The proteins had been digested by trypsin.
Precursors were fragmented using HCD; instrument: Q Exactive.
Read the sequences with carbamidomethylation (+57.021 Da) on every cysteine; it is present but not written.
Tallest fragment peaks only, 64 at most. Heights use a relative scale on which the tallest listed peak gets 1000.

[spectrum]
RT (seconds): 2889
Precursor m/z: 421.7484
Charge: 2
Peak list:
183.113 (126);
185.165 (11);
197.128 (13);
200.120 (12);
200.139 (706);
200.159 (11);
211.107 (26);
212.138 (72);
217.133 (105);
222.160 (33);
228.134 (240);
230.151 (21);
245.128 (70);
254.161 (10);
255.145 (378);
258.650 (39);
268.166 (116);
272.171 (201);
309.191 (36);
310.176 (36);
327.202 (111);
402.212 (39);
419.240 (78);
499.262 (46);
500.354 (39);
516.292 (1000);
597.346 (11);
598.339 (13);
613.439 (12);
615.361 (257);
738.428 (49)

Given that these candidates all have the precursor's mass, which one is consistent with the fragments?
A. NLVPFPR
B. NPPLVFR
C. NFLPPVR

Answer: A, NLVPFPR. Matched b and y ions: 7 for A, 0 for B and 0 for C.

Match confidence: fairly high
Assignments: 197.13: internal VP; 200.14: a2; 211.11: b2-NH3; 217.13: internal PF-CO; 228.13: b2; 245.13: internal PF; 254.16: y2-H2O; 255.15: y2-NH3; 258.65: y4^2; 272.17: y2; 309.19: b3-H2O; 310.18: b3-NH3; 327.20: b3; 402.21: y3-NH3; 419.24: y3; 499.26: y4-NH3; 516.29: y4; 598.34: y5-NH3; 615.36: y5